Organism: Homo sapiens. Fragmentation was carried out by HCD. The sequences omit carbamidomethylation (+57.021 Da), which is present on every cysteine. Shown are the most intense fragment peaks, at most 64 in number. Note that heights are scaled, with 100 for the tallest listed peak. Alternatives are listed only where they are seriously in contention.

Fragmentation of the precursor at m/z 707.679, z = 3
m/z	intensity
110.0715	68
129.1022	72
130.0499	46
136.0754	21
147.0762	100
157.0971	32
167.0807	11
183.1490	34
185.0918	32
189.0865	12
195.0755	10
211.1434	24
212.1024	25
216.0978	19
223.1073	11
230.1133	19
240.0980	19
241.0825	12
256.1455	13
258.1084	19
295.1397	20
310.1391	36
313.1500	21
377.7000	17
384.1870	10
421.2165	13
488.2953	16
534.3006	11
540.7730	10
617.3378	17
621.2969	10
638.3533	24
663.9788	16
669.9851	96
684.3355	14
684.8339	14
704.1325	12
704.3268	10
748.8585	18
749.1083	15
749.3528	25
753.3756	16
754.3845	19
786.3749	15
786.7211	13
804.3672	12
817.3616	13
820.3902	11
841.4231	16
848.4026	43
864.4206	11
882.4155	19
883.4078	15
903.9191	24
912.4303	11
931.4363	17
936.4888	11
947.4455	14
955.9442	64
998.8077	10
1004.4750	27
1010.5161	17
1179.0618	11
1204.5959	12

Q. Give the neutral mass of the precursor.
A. A neutral mass of 2120.015 Da follows from (m/z − 1.00728) × 3.

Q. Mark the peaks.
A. 147.0762 [y1 +Q], 310.1391 [y2 +Y], 638.3533 [y5 +KIS], 753.3756 [y6 +N(deam)], 882.4155 [y7 +E], 1010.5161 [y8 +K], 1204.5959 [y10 +GH], 684.3355 [y11(2+) +Y], 748.8585 [y12(2+) +E], 848.4026 [y14(2+) +AQ], 912.4303 [y15(2+) +Q], 955.9442 [y16(2+) +S], 1004.4750 [y17(2+) +P], 669.9851 [y17(3+)], 211.1434 [b2 +IP], 754.3845 [b7], 684.8339 [b12(2+)], 130.0499 [y1-17], 864.4206 [y7-18], 804.3672 [y13-17(2+)], 903.9191 [y15-17(2+)], 947.4455 [y16-17(2+)], 183.1490 [a2], 157.0971 [PS-28 internal], 167.0807 [PS-18 internal], 185.0918 [PS internal], 216.0978 [SQ internal], 230.1133 [QE-28 internal], 240.0980 [QE-18 internal], 258.1084 [QE internal], 295.1397 [PSQ-18 internal], 313.1500 [PSQ internal], 384.1870 [PSQA internal], 110.0715 [imm H], 136.0754 [imm Y]

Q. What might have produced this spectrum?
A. IPSQAQEYGHKEN(deam)KISYQ
Estimated probability: 99%